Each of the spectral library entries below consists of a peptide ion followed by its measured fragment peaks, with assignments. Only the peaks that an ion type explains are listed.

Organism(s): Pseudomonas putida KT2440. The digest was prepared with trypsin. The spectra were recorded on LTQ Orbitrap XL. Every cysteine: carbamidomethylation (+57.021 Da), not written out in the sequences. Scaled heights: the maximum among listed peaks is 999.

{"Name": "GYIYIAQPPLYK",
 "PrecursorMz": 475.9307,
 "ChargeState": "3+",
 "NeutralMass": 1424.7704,
 "peaks": [[101.071, 208, "immonium Q"], [129.102, 597, "y1-18"], [136.075, 862, "immonium Y"], [147.112, 114, "y1"], [193.097, 675, "a2"], [221.091, 116, "b2"], [249.159, 472, "int YI-28"], [277.153, 240, "int YI"], [309.185, 126, "y5^2"], [310.174, 75, "y2"], [334.176, 249, "b3"], [497.239, 76, "b4"], [520.312, 287, "y4"], [617.364, 999, "y5"], [728.399, 33, "y6-17"]]}
Match probability: 99%

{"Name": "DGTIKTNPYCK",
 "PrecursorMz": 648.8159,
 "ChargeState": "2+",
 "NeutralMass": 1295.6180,
 "peaks": [[129.102, 866, "y1-18"], [130.086, 143, "y1-17"], [133.043, 156, "immonium C(cam)"], [136.076, 63, "immonium Y"], [147.113, 535, "y1"], [256.093, 247, "b3-18"], [274.103, 678, "b3"], [307.143, 999, "y2"], [369.176, 72, "b4-18"], [512.267, 128, "y8^2"], [567.260, 553, "y4"], [591.305, 455, "y10^2"], [639.807, 387, "precursor-18^2"], [730.374, 407, "b7"], [782.349, 599, "y6"], [910.445, 684, "y7"]]}
Match probability: 99%

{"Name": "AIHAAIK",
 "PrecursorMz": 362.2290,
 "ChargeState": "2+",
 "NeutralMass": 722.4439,
 "peaks": [[84.081, 540, "immonium K-17"], [86.097, 862, "immonium L/I"], [110.071, 362, "immonium H"], [129.102, 636, "y1-18"], [130.086, 405, "y1-17"], [147.113, 609, "y1"], [157.133, 999, "a2"], [185.128, 29, "b2"], [270.168, 941, "y5^2"], [280.140, 177, "int HAA"], [322.187, 83, "b3"], [326.711, 69, "y6^2"], [331.232, 72, "y3"], [393.224, 259, "b4"], [402.270, 165, "y4"], [464.263, 135, "b5"], [539.330, 419, "y5"]]}
Match probability: 99%